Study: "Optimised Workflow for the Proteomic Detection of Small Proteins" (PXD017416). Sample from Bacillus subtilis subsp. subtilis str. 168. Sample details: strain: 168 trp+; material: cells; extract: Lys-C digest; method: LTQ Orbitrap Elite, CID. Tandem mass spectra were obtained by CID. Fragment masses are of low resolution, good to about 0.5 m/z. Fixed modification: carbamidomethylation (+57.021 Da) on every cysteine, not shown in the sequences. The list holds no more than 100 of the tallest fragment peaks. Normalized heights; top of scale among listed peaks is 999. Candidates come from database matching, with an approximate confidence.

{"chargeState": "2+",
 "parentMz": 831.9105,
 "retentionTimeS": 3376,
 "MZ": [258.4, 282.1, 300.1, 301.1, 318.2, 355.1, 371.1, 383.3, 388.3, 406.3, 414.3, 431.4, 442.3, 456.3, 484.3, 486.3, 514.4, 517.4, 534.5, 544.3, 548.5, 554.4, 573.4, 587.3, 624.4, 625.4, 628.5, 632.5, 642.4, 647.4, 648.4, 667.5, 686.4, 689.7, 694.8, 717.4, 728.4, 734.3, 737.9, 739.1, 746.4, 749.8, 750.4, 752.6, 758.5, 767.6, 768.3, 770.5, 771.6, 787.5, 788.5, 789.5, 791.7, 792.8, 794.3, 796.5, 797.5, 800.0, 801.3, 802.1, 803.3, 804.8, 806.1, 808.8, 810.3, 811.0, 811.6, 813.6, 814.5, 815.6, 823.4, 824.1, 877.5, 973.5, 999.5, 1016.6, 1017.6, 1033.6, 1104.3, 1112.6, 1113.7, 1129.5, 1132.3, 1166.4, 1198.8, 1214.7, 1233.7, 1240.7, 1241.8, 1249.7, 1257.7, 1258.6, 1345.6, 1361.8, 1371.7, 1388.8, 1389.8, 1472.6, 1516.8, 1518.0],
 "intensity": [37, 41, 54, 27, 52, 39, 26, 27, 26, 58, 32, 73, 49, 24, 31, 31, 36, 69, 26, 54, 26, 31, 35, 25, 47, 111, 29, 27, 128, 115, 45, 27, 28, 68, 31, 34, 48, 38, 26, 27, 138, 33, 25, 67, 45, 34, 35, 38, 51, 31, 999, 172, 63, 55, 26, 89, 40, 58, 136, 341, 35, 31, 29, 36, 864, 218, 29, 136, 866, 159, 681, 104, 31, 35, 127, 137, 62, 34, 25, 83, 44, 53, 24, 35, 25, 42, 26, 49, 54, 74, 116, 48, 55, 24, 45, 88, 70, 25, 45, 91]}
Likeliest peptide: (+43.01)-QIESERTELQMQK
Match confidence: 85%
PTMs: carbamylation on the N-terminus
Formula: C67H115N21O26S
Theoretical neutral mass: 1661.8043 Da
Share of listed intensity explained: 26%
Backbone bonds with an ion: 9 of 12
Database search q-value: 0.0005
Protein: Putative efflux system component YknX (yknX, O31710)
Protein positions: 146-158
Species: Bacillus subtilis
Precursor neutral mass: 1661.806 Da
Peaks accounted for: y3-H2O (388.3), y3 (406.3), b3 (414.3), b4-NH3 (484.3), y4 (534.5), y10++ (625.4), y5 (647.4), y5 isotope (648.4), y12++ (746.4), precursor-H2O++ (823.4), y7 (877.5), b8-NH3 (999.5), b8 (1016.6), b8 isotope (1017.6), y8 (1033.6), b9-NH3 (1112.6), b9-NH3 isotope (1113.7), b10-NH3 (1240.7), y10 (1249.7), b10 (1257.7), b10 isotope (1258.6), y11-NH3 (1361.8), b11-NH3 (1371.7), b11 (1388.8), b11 isotope (1389.8), b12 (1516.8)